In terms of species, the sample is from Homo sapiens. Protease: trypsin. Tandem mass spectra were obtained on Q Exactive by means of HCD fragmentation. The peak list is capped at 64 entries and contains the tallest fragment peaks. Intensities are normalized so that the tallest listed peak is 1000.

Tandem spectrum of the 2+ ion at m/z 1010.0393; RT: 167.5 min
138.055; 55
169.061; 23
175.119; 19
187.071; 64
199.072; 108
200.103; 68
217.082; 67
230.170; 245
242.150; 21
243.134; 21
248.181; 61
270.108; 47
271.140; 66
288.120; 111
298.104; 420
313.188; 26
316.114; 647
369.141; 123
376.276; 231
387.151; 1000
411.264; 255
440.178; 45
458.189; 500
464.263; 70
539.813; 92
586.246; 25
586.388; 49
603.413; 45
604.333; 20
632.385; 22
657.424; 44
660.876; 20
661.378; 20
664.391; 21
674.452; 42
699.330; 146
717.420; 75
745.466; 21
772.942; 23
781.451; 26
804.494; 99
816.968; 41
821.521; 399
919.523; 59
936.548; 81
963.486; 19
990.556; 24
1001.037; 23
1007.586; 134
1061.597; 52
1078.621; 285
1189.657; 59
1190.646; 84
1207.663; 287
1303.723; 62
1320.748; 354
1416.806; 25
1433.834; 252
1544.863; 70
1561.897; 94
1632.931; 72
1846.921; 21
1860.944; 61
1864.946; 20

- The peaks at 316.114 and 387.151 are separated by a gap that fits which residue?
  Gap: 71.037 | Match: alanine (A) | Residue mass: 71.037

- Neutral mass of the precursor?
  Take the m/z, subtract 1.00728, multiply what remains by 2, and you get 2018.064 Da.

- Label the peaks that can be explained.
  b2-H2O = 169.061 | b2 = 187.071 | int. SE-H2O = 199.072 | int. AQ = 200.103 | int. SE = 217.082 | tag ion = 230.170 | int. QL = 242.150 | int. LE = 243.134 | int. AAQ = 271.140 | a3 = 288.120 | b3-H2O = 298.104 | int. AQL = 313.188 | b3 = 316.114 | b4-H2O = 369.141 | y1 = 376.276 | b4 = 387.151 | b5-H2O = 440.178 | b5 = 458.189 | y8++ = 539.813 | b6 = 586.246 | y3-NH3 = 586.388 | y3 = 603.413 | y9++ = 604.333 | y4-NH3 = 657.424 | y10++ = 660.876 | y10++ isotope = 661.378 | y4 = 674.452 | b7 = 699.330 | y11++ = 717.420 | y12-NH3++ = 772.942 | y12++ = 781.451 | y5-NH3 = 804.494 | y13++ = 816.968 | y5 = 821.521 | y6-NH3 = 919.523 | y6 = 936.548 | y7-NH3 = 990.556 | precursor-H2O++ = 1001.037 | y7 = 1007.586 | y8-NH3 = 1061.597 | y8 = 1078.621 | y9-H2O = 1189.657 | y9-NH3 = 1190.646 | y9 = 1207.663 | y10-NH3 = 1303.723 | y10 = 1320.748 | y11-NH3 = 1416.806 | y11 = 1433.834 | y12-NH3 = 1544.863 | y12 = 1561.897 | y13 = 1632.931

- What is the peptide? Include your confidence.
  (+42.01)-GSEAAQLLEAADFAARK(+229.16) (0.99)